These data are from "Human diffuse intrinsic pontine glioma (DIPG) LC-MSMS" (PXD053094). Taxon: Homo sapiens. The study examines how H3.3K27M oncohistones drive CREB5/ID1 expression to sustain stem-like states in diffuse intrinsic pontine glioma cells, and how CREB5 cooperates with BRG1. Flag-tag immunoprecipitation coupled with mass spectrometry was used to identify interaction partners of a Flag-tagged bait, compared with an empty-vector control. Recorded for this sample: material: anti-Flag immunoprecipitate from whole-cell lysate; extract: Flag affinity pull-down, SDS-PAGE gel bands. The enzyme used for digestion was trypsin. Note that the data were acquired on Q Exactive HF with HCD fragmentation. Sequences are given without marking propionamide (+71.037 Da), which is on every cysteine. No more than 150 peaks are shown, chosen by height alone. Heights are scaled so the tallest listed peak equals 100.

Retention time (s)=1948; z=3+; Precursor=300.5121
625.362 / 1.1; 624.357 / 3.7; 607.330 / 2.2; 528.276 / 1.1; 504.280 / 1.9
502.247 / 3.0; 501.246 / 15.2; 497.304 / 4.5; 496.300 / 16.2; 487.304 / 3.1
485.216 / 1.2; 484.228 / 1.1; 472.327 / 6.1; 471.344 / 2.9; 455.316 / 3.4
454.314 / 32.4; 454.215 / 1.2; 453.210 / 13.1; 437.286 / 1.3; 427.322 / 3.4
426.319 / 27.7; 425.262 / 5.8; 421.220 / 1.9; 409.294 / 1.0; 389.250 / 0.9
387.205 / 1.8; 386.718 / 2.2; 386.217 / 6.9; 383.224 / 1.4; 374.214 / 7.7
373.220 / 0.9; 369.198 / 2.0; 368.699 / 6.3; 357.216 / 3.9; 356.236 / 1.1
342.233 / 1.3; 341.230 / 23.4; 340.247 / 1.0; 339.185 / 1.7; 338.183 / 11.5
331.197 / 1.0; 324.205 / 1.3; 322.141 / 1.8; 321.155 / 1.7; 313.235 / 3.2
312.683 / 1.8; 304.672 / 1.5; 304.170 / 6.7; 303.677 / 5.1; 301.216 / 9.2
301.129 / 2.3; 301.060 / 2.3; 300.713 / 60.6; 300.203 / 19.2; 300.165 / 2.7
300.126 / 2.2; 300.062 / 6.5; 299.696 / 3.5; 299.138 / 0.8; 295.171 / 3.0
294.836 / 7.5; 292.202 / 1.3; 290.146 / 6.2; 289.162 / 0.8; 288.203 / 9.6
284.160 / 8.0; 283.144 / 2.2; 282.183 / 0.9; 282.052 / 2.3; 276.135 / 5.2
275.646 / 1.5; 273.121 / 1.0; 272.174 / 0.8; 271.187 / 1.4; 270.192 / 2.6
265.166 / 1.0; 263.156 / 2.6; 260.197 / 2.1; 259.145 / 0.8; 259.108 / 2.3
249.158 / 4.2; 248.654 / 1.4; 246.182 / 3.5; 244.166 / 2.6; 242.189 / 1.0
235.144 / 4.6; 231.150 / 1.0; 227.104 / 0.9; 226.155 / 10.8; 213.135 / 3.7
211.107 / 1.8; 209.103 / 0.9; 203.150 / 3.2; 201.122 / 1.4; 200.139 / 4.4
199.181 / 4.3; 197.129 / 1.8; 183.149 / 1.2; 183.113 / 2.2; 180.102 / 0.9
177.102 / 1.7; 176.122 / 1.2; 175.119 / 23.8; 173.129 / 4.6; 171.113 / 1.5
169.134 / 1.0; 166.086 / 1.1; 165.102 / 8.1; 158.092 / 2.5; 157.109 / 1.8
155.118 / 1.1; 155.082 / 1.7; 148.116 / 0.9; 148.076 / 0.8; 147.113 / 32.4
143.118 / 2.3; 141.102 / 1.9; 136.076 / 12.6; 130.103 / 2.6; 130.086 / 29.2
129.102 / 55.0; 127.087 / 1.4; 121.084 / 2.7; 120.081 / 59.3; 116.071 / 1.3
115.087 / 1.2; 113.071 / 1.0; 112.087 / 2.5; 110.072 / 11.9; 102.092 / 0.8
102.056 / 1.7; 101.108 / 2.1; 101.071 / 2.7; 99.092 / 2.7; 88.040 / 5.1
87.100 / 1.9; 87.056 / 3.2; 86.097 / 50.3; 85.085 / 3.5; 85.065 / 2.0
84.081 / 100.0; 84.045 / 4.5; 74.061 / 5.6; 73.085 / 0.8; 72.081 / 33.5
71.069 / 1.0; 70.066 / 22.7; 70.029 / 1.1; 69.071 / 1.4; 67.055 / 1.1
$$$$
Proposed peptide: KFQAHIR (0.99)
Modified residues: none
Theoretical neutral mass: 898.5137 Da
Precursor mass error: +0.8 ppm
Explained intensity: 36%
Bonds covered: 6 of 6
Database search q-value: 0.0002
Observed mass: 898.514 Da
Peak assignments:
- immonium Q-NH3, 84.045
- immonium K-NH3, 84.081
- immonium K-NH3 M+1, 85.085
- immonium L/I, 86.097
- immonium L/I M+1, 87.100
- immonium Q, 101.071
- a1, 101.108
- immonium H, 110.072
- immonium R-NH3, 112.087
- immonium F, 120.081
- immonium F M+1, 121.084
- y1-H2O, 157.109
- y1-NH3, 158.092
- y1, 175.119
- y1 M+1, 176.122
- y3^2, 213.135
- y4^2, 248.654
- b2-NH3, 259.145
- y2-H2O, 270.192
- y2, 288.203
- p-NH3^3, 294.836
- p-NH3^3 M+1, 295.171
- y5-NH3^2, 304.170
- y5-NH3^2 M+1, 304.672
- y5^2, 312.683
- y6^2, 386.217
- y6^2 M+1, 386.718
- b3-NH3, 387.205
- y3, 425.262
- internal FQAH, 484.228
- y4, 496.300
- y4 M+1, 497.304
- y5-NH3, 607.330
- y5, 624.357
- y5 M+1, 625.362